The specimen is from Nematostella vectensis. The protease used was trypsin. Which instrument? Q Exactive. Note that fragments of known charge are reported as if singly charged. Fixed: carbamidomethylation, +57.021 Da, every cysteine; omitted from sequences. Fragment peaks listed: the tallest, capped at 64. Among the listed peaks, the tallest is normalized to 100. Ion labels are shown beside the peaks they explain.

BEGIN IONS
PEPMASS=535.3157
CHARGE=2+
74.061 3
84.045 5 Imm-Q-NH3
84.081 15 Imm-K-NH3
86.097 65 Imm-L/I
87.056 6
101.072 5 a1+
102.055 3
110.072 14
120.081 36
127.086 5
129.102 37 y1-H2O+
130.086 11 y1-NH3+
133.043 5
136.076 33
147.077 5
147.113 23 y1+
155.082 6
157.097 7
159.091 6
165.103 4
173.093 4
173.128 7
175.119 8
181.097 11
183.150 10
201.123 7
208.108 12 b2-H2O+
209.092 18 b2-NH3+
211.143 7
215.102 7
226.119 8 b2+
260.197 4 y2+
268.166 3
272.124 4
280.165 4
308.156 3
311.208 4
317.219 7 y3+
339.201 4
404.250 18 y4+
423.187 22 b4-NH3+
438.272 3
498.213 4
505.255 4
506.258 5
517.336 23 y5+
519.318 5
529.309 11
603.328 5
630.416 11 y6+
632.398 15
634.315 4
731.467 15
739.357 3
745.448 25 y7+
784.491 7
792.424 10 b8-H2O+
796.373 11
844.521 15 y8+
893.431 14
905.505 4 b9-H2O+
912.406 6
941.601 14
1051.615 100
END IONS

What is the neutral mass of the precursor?
1068.617 Da; that is (m/z − 1.00728) times 2.

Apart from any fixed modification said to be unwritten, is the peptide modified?
No, none.

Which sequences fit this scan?
QPVDIISGLK
P(correct): 99%

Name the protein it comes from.
Succinate--CoA ligase [ADP-forming] subunit beta, mitochondrial (NEMVEDRAFT_v1g208385, A7S8F2), residues 179 to 188.

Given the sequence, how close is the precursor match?
Theory gives m/z 535.3162; the error is then -1.0 ppm.